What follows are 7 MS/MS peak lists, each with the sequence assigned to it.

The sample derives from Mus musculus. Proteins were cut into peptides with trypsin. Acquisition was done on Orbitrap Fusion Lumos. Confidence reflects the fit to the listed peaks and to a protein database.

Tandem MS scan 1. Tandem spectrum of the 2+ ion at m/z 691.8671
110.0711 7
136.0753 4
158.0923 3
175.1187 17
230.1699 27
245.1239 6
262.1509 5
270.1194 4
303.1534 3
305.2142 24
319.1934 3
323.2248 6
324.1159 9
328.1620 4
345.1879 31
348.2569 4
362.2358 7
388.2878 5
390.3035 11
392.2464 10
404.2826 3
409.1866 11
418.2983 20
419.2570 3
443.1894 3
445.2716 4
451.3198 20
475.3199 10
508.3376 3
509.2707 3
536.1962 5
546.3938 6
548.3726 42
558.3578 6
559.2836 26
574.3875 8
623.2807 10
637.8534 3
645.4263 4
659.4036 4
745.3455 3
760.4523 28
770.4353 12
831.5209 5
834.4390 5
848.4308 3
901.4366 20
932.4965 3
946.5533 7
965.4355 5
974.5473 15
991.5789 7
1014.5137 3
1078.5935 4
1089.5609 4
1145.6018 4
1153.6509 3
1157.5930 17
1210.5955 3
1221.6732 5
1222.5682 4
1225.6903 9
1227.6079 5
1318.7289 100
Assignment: [TMTpro]-IGVADVDM[Oxidation]SR (confidence 99%)
Elemental formula: C51[13C]7H100N14[15N]2O20S
Calculated monoisotopic mass: 1381.7196 Da
Protein match: SPRY domain-containing protein 4 (Spryd4, Q91WK1)
Labelled peaks:
110.0711 7 unknown
136.0753 4 unknown
158.0923 3 y1-NH3
175.1187 17 y1
230.1699 27 unknown
245.1239 6 y2-NH3
262.1509 5 y2
270.1194 4 unknown
303.1534 3 unknown
305.2142 24 whole tag
319.1934 3 unknown
323.2248 6 unknown
324.1159 9 unknown
328.1620 4 unknown
345.1879 31 y3-CH4SO
348.2569 4 unknown
362.2358 7 unknown
388.2878 5 unknown
390.3035 11 a1
392.2464 10 unknown
404.2826 3 unknown
409.1866 11 y3
418.2983 20 b1
419.2570 3 unknown
443.1894 3 unknown
445.2716 4 unknown
451.3198 20 unknown
475.3199 10 b2
508.3376 3 unknown
509.2707 3 unknown
536.1962 5 unknown
546.3938 6 a3
548.3726 42 unknown
558.3578 6 unknown
559.2836 26 y5-CH4SO
574.3875 8 b3
623.2807 10 y5
637.8534 3 unknown
645.4263 4 b4
659.4036 4 unknown
745.3455 3 y7-CH4SO
760.4523 28 b5
770.4353 12 unknown
831.5209 5 unknown
834.4390 5 unknown
848.4308 3 unknown
901.4366 20 y9-CH4SO
932.4965 3 unknown
946.5533 7 a7
965.4355 5 y9
974.5473 15 b7
991.5789 7 unknown
1014.5137 3 unknown
1078.5935 4 unknown
1089.5609 4 unknown
1145.6018 4 unknown
1153.6509 3 unknown
1157.5930 17 unknown
1210.5955 3 unknown
1221.6732 5 unknown
1222.5682 4 unknown
1225.6903 9 unknown
1227.6079 5 unknown
1318.7289 100 unknown

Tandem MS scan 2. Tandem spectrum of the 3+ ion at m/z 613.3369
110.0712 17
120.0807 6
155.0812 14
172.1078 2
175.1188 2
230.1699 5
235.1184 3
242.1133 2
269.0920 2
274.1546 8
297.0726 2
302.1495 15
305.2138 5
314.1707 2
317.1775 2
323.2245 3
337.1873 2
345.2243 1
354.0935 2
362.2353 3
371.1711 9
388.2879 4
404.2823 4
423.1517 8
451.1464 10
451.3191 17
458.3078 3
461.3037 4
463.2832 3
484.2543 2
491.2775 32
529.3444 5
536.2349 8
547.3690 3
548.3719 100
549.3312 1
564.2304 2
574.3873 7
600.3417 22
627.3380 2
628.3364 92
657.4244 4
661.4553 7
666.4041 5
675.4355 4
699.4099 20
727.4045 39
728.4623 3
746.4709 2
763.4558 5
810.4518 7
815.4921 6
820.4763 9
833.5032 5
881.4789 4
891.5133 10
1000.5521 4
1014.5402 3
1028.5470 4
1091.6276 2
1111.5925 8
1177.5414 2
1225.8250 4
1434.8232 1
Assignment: [+304.2071]-GEHVPGFC[+45.9877]LPK[+304.2071] (confidence 90%)
Protein match: Stalled ribosome sensor GCN1 (Gcn1, E9PVA8)
Labelled peaks:
110.0712 17 Imm-H
120.0807 6 Imm-F
155.0812 14 internal PG
172.1078 2 unknown
175.1188 2 unknown
230.1699 5 unknown
235.1184 3 unknown
242.1133 2 unknown
269.0920 2 unknown
274.1546 8 unknown
297.0726 2 internal FC[+45.9877]
302.1495 15 internal PGF
305.2138 5 whole tag
314.1707 2 unknown
317.1775 2 unknown
323.2245 3 unknown
337.1873 2 unknown
345.2243 1 unknown
354.0935 2 internal GFC[+45.9877]
362.2353 3 b1
371.1711 9 unknown
388.2879 4 unknown
404.2823 4 unknown
423.1517 8 unknown
451.1464 10 internal PGFC[+45.9877]
451.3191 17 y1
458.3078 3 unknown
461.3037 4 unknown
463.2832 3 a2
484.2543 2 unknown
491.2775 32 b2
529.3444 5 unknown
536.2349 8 unknown
547.3690 3 unknown
548.3719 100 y2
549.3312 1 unknown
564.2304 2 internal PGFC[+45.9877]L
574.3873 7 unknown
600.3417 22 a3
627.3380 2 unknown
628.3364 92 b3
657.4244 4 unknown
661.4553 7 y3
666.4041 5 unknown
675.4355 4 unknown
699.4099 20 a4
727.4045 39 b4
728.4623 3 unknown
746.4709 2 unknown
763.4558 5 unknown
810.4518 7 y4
815.4921 6 unknown
820.4763 9 unknown
833.5032 5 unknown
881.4789 4 b6
891.5133 10 unknown
1000.5521 4 a7
1014.5402 3 y6
1028.5470 4 b7
1091.6276 2 unknown
1111.5925 8 y7
1177.5414 2 b8
1225.8250 4 unknown
1434.8232 1 unknown

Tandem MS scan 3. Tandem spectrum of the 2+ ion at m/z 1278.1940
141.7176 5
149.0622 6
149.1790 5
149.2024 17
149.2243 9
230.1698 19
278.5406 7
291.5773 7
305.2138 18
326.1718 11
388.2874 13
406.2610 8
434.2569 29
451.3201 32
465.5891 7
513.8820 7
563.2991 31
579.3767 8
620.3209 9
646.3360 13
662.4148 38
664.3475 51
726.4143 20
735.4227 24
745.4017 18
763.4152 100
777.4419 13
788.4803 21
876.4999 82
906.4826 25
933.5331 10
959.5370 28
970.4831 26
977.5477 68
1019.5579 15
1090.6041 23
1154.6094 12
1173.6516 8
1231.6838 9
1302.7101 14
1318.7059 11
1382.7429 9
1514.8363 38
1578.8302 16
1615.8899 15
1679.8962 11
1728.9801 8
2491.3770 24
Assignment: [TMTpro]-EETVLTPVEVAIEDM[Oxidation]QK[TMTpro] (confidence 99%)
Elemental formula: C99[13C]14H189N21[15N]4O38S
Calculated monoisotopic mass: 2554.3697 Da
Labelled peaks:
141.7176 5 unknown
149.0622 6 unknown
149.1790 5 unknown
149.2024 17 unknown
149.2243 9 unknown
230.1698 19 unknown
278.5406 7 unknown
291.5773 7 unknown
305.2138 18 whole tag
326.1718 11 internal PVE
388.2874 13 unknown
406.2610 8 a1
434.2569 29 b1
451.3201 32 y1
465.5891 7 unknown
513.8820 7 unknown
563.2991 31 b2
579.3767 8 y2
620.3209 9 unknown
646.3360 13 b3-H2O
662.4148 38 y3-CH4SO
664.3475 51 b3
726.4143 20 y3
735.4227 24 a4
745.4017 18 b4-H2O
763.4152 100 b4
777.4419 13 y4-CH4SO
788.4803 21 unknown
876.4999 82 b5
906.4826 25 y5-CH4SO
933.5331 10 unknown
959.5370 28 b6-H2O
970.4831 26 y5
977.5477 68 b6
1019.5579 15 unknown
1090.6041 23 y7-CH4SO
1154.6094 12 y7
1173.6516 8 unknown
1231.6838 9 unknown
1302.7101 14 b9
1318.7059 11 unknown
1382.7429 9 unknown
1514.8363 38 y11-CH4SO
1578.8302 16 y11
1615.8899 15 y12-CH4SO
1679.8962 11 y12
1728.9801 8 y13-CH4SO
2491.3770 24 unknown

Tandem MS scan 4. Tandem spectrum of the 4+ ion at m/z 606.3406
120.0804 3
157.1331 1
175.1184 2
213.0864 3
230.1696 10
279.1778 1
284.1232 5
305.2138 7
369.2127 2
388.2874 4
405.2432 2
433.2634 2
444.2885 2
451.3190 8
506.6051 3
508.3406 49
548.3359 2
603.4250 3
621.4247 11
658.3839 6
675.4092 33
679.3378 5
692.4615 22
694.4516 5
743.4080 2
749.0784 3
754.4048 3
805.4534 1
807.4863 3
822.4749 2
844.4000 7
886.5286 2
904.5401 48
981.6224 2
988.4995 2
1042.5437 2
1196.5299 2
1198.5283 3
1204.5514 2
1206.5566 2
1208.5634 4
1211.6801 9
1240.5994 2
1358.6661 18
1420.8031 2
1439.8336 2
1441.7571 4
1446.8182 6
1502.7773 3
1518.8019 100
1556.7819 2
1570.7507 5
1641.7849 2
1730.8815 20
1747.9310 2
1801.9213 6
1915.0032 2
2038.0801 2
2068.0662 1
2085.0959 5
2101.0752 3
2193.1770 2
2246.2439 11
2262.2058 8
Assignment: [+304.2071]-RVDFC[+45.9877]K[+304.2071]DPDAIGK[+304.2071] (confidence 90%)
Protein match: Caspase-6 (Casp6, O08738)
Labelled peaks:
120.0804 3 Imm-F
157.1331 1 unknown
175.1184 2 unknown
213.0864 3 internal DP
230.1696 10 unknown
279.1778 1 unknown
284.1232 5 internal PDA
305.2138 7 whole tag
369.2127 2 unknown
388.2874 4 unknown
405.2432 2 unknown
433.2634 2 unknown
444.2885 2 unknown
451.3190 8 y1
506.6051 3 unknown
508.3406 49 y2
548.3359 2 internal K[+304.2071]D
603.4250 3 unknown
621.4247 11 y3
658.3839 6 b3-NH3
675.4092 33 b3
679.3378 5 unknown
692.4615 22 y4
694.4516 5 unknown
743.4080 2 unknown
749.0784 3 unknown
754.4048 3 unknown
805.4534 1 b4-NH3
807.4863 3 y5
822.4749 2 b4
844.4000 7 internal DFC[+45.9877]K[+304.2071]
886.5286 2 y6-H2O
904.5401 48 y6
981.6224 2 unknown
988.4995 2 unknown
1042.5437 2 unknown
1196.5299 2 unknown
1198.5283 3 unknown
1204.5514 2 unknown
1206.5566 2 unknown
1208.5634 4 unknown
1211.6801 9 unknown
1240.5994 2 unknown
1358.6661 18 unknown
1420.8031 2 unknown
1439.8336 2 unknown
1441.7571 4 unknown
1446.8182 6 unknown
1502.7773 3 unknown
1518.8019 100 b7
1556.7819 2 unknown
1570.7507 5 unknown
1641.7849 2 unknown
1730.8815 20 b9
1747.9310 2 y10
1801.9213 6 b10
1915.0032 2 b11
2038.0801 2 unknown
2068.0662 1 unknown
2085.0959 5 unknown
2101.0752 3 unknown
2193.1770 2 unknown
2246.2439 11 unknown
2262.2058 8 unknown

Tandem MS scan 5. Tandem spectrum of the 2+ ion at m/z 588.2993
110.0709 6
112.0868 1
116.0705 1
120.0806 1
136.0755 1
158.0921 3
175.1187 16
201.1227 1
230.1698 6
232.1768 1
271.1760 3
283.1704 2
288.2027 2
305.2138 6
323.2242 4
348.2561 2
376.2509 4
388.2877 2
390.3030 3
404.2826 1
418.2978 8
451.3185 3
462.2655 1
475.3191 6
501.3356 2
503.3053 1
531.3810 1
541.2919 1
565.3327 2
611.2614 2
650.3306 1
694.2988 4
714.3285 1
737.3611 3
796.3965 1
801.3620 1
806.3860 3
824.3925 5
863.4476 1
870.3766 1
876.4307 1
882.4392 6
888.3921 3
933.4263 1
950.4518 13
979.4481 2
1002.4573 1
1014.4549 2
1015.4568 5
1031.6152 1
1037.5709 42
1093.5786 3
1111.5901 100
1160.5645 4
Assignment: [+304.2071]-LM[+15.9949]C[+45.9877]SSLR (confidence 90%)
Protein match: Coagulation factor XIII B chain (F13b, Q07968)
Labelled peaks:
110.0709 6 unknown
112.0868 1 Imm-R-NH3
116.0705 1 unknown
120.0806 1 unknown
136.0755 1 unknown
158.0921 3 y1-NH3
175.1187 16 y1
201.1227 1 unknown
230.1698 6 unknown
232.1768 1 unknown
271.1760 3 y2-NH3
283.1704 2 unknown
288.2027 2 y2
305.2138 6 whole tag
323.2242 4 unknown
348.2561 2 unknown
376.2509 4 unknown
388.2877 2 unknown
390.3030 3 a1
404.2826 1 unknown
418.2978 8 b1
451.3185 3 unknown
462.2655 1 y4
475.3191 6 unknown
501.3356 2 b2-CH4SO
503.3053 1 unknown
531.3810 1 unknown
541.2919 1 unknown
565.3327 2 b2
611.2614 2 y5
650.3306 1 b3-CH4SO
694.2988 4 y6-CH4SO
714.3285 1 b3
737.3611 3 b4-CH4SO
796.3965 1 unknown
801.3620 1 b4
806.3860 3 unknown
824.3925 5 b5-CH4SO
863.4476 1 unknown
870.3766 1 b5-H2O
876.4307 1 unknown
882.4392 6 unknown
888.3921 3 b5
933.4263 1 unknown
950.4518 13 unknown
979.4481 2 unknown
1002.4573 1 unknown
1014.4549 2 unknown
1015.4568 5 unknown
1031.6152 1 unknown
1037.5709 42 unknown
1093.5786 3 unknown
1111.5901 100 unknown
1160.5645 4 unknown

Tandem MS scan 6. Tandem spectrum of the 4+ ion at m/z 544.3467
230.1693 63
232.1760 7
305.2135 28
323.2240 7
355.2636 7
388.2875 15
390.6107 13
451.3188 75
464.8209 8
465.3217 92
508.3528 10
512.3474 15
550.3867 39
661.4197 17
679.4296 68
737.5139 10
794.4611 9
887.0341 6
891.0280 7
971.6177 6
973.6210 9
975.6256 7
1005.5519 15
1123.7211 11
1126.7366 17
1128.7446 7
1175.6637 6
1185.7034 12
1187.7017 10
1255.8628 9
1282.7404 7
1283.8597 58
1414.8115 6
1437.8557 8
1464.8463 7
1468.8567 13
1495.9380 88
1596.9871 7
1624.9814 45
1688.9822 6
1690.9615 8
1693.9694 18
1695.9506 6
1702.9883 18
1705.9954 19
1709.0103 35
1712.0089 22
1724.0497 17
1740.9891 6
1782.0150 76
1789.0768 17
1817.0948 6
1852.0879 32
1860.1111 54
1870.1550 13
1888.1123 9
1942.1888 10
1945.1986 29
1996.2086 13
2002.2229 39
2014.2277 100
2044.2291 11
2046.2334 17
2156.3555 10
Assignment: [TMTpro]-K[TMTpro]K[TMTpro]NPDEVK[TMTpro] (confidence 99%)
Elemental formula: C73[13C]28H172N16[15N]8O26
Calculated monoisotopic mass: 2173.3577 Da
Protein match: Parvalbumin alpha (Pvalb, P32848)
Labelled peaks:
230.1693 63 unknown
232.1760 7 unknown
305.2135 28 whole tag
323.2240 7 unknown
355.2636 7 unknown
388.2875 15 unknown
390.6107 13 b2^3
451.3188 75 y1
464.8209 8 unknown
465.3217 92 unknown
508.3528 10 unknown
512.3474 15 unknown
550.3867 39 y2
661.4197 17 y3-H2O
679.4296 68 y3
737.5139 10 b1
794.4611 9 y4
887.0341 6 unknown
891.0280 7 unknown
971.6177 6 unknown
973.6210 9 unknown
975.6256 7 unknown
1005.5519 15 y6
1123.7211 11 unknown
1126.7366 17 unknown
1128.7446 7 unknown
1175.6637 6 unknown
1185.7034 12 unknown
1187.7017 10 unknown
1255.8628 9 a3
1282.7404 7 unknown
1283.8597 58 b3
1414.8115 6 unknown
1437.8557 8 y7
1464.8463 7 unknown
1468.8567 13 unknown
1495.9380 88 b5
1596.9871 7 a6
1624.9814 45 b6
1688.9822 6 unknown
1690.9615 8 unknown
1693.9694 18 unknown
1695.9506 6 unknown
1702.9883 18 unknown
1705.9954 19 unknown
1709.0103 35 unknown
1712.0089 22 unknown
1724.0497 17 b7
1740.9891 6 unknown
1782.0150 76 unknown
1789.0768 17 unknown
1817.0948 6 unknown
1852.0879 32 unknown
1860.1111 54 unknown
1870.1550 13 unknown
1888.1123 9 unknown
1942.1888 10 unknown
1945.1986 29 unknown
1996.2086 13 unknown
2002.2229 39 unknown
2014.2277 100 unknown
2044.2291 11 unknown
2046.2334 17 unknown
2156.3555 10 unknown

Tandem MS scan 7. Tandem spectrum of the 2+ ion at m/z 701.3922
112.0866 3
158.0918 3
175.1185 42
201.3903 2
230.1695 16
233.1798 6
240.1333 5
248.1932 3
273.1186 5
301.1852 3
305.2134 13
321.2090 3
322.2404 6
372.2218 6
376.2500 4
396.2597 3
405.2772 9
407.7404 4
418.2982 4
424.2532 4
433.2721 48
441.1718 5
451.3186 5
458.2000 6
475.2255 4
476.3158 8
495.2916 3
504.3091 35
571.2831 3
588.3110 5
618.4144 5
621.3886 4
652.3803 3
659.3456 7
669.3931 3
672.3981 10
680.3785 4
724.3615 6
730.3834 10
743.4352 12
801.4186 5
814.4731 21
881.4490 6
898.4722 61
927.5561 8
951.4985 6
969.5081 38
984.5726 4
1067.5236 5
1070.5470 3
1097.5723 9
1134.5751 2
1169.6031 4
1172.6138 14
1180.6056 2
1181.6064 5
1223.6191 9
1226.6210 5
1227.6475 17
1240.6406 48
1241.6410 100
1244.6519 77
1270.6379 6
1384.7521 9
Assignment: [TMTpro]-QAPAAALGQDR (confidence 99%)
Elemental formula: C53[13C]7H101N17[15N]2O19
Calculated monoisotopic mass: 1400.7697 Da
Protein match: Emerin (Emd, O08579)
Labelled peaks:
112.0866 3 Imm-R-NH3
158.0918 3 y1-NH3
175.1185 42 y1
201.3903 2 unknown
230.1695 16 unknown
233.1798 6 unknown
240.1333 5 internal APA
248.1932 3 unknown
273.1186 5 y2-NH3
301.1852 3 unknown
305.2134 13 whole tag
321.2090 3 unknown
322.2404 6 unknown
372.2218 6 unknown
376.2500 4 unknown
396.2597 3 unknown
405.2772 9 a1
407.7404 4 unknown
418.2982 4 unknown
424.2532 4 internal PAAAL
433.2721 48 b1
441.1718 5 unknown
451.3186 5 unknown
458.2000 6 y4-NH3
475.2255 4 y4
476.3158 8 a2
495.2916 3 unknown
504.3091 35 b2
571.2831 3 y5-NH3
588.3110 5 y5
618.4144 5 unknown
621.3886 4 unknown
652.3803 3 unknown
659.3456 7 y6
669.3931 3 unknown
672.3981 10 b4
680.3785 4 unknown
724.3615 6 unknown
730.3834 10 y7
743.4352 12 b5
801.4186 5 y8
814.4731 21 b6
881.4490 6 y9-NH3
898.4722 61 y9
927.5561 8 b7
951.4985 6 y10-H2O
969.5081 38 y10
984.5726 4 b8
1067.5236 5 unknown
1070.5470 3 unknown
1097.5723 9 unknown
1134.5751 2 unknown
1169.6031 4 unknown
1172.6138 14 unknown
1180.6056 2 unknown
1181.6064 5 unknown
1223.6191 9 unknown
1226.6210 5 unknown
1227.6475 17 unknown
1240.6406 48 unknown
1241.6410 100 unknown
1244.6519 77 unknown
1270.6379 6 unknown
1384.7521 9 unknown